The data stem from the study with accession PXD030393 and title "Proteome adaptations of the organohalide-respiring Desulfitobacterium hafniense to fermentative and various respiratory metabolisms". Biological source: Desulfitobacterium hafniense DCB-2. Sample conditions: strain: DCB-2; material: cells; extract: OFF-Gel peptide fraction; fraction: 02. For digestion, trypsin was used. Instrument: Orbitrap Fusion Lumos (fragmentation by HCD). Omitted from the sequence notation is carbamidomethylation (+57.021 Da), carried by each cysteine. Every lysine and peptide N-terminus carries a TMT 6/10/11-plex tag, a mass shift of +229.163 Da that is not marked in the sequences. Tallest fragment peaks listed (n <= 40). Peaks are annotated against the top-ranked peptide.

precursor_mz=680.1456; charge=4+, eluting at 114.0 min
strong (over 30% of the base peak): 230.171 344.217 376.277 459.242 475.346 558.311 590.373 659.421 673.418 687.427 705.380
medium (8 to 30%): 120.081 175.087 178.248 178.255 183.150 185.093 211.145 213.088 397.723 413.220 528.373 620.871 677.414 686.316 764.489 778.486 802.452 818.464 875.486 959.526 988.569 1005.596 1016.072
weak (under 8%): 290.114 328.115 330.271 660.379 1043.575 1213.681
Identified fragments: 120.081 Imm-F; 183.150 int(PL-CO); 185.093 int(DP-CO); 211.145 int(PL); 213.088 int(DP); 230.171 cleaved tag; 290.114 int(W[+15.9949]S); 328.115 int(DPD); 344.217 b(1); 376.277 y(1); 413.220 int(PLW[+15.9949]); 459.242 b(2); 475.346 y(2); 528.373 int(GLK); 558.311 b(3); 590.373 y(3); 673.418 b(8)^2; 686.316 int(PLW[+15.9949]SAD); 687.427 y(4); 705.380 b(4); 778.486 b(10)^2; 802.452 y(5); 818.464 b(5); 875.486 b(6); 988.569 b(7); 1016.072 b(14)^2
Candidate: NDVFLGLKPLW[+15.9949]SADPDVK (confidence 65%); or NDVFLGLKP[+15.9949]LWSADPDVK (confidence 5%)
The peaks do not settle the modification site.
Precursor neutral mass: 2716.553 Da